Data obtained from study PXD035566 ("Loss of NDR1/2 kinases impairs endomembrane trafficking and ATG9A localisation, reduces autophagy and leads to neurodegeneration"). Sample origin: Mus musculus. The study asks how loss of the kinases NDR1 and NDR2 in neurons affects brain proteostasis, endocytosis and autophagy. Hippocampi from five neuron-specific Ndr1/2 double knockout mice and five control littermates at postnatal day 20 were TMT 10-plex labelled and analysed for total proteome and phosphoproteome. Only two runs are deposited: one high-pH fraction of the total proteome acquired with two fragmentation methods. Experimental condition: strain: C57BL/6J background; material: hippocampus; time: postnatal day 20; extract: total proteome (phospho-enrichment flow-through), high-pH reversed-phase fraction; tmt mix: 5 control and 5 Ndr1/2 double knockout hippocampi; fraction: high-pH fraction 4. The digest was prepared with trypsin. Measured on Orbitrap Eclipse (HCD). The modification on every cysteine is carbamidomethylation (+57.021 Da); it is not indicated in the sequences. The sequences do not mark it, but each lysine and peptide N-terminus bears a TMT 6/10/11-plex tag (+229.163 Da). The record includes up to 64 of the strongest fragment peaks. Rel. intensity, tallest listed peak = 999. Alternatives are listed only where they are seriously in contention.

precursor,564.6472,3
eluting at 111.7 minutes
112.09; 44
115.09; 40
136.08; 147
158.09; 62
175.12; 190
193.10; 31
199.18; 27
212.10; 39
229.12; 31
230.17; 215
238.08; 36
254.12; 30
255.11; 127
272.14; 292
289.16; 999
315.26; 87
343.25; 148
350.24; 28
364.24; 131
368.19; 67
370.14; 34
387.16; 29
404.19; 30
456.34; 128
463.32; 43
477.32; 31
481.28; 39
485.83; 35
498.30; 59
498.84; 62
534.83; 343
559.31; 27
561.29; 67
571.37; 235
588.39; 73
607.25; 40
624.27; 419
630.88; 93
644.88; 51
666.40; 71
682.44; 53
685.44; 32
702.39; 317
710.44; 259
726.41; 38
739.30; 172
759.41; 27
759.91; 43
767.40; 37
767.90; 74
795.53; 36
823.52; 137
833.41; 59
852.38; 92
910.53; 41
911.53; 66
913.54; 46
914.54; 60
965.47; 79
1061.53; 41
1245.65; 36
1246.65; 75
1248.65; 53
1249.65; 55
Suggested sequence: ILDRLLDGYDNR
Confidence: very strong, 99%
Precursor error: -0.4 ppm
Intensity explained: 74%
Bond coverage: 10 of 11
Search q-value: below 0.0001
Precursor neutral mass: 1690.920 Da
Residues whose order the peaks leave open: G8-Y9
Peaks accounted for: {"175.12": "y1", "289.16": "y2", "404.19": "y3", "624.27": "y5", "739.30": "y6", "852.38": "y7", "965.47": "y8", "561.29": "y9^2+", "343.25": "b1", "456.34": "b2", "571.37": "b3", "364.24": "b4^2+", "477.32": "b6^2+", "534.83": "b7^2+", "644.88": "b9^2+", "702.39": "b10^2+", "759.41": "b11^2+", "158.09": "y1-17", "272.14": "y2-17", "387.16": "y3-17", "607.25": "y5-17", "710.44": "b4-17", "823.52": "b5-17", "315.26": "a1", "229.12": "int. LD", "498.30": "int. LDRL", "112.09": "R-17 immonium", "136.08": "Y immonium", "230.17": "intact tag", "759.91": "b11^2+ isotope"}